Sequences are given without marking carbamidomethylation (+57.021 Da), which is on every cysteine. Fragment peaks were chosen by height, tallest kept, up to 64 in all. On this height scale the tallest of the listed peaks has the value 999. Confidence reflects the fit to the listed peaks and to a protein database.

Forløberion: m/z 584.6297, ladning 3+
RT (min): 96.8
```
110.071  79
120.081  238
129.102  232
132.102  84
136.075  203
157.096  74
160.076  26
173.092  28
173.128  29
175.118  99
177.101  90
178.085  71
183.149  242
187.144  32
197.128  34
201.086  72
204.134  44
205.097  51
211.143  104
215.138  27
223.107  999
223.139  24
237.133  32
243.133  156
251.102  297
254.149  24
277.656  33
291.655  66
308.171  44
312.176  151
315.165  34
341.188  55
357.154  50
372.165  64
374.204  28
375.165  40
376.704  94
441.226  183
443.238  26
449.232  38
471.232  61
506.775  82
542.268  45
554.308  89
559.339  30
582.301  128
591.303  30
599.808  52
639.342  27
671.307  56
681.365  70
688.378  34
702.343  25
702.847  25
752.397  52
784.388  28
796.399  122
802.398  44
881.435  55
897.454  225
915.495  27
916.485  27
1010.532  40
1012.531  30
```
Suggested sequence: SYVGFSTITNQIEHR [confident, 99%]
Calculated monoisotopic mass: 1750.8638 Da
Precursor error: +2.0 ppm
Explained intensity: 63%
Backbone bonds with an ion: 9 of 14
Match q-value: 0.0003
What each peak is: {"a(2)": 223.107, "b(2)": 251.102, "immonium F": 120.081, "int. VG-CO": 129.102, "y(7)": 897.454, "immonium Y": 136.075, "y(3)": 441.226, "int. IE": 243.133, "y(2)": 312.176, "y(6)": 796.399, "y(1)": 175.118, "int. GF-CO": 177.101, "y(4)": 554.308, "immonium H": 110.071, "int. VG": 157.096, "y(10)++": 599.808, "int. GF": 205.097, "y(8)": 1010.532, "y(7)++": 449.232, "int. TI-H2O": 197.128, "y(4)++": 277.656, "int. TI-CO": 187.144, "y(10)-NH3++": 591.303, "int. TI": 215.138}

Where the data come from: This sample is of Saccharomycopsis capsularis origin. Recorded for this sample: strain: CBS7262; material: cells; time: vegetative growth, 3 days; medium: YPD agar. The proteins were cleaved with trypsin. The spectra come from Q Exactive, and fragmentation was by HCD.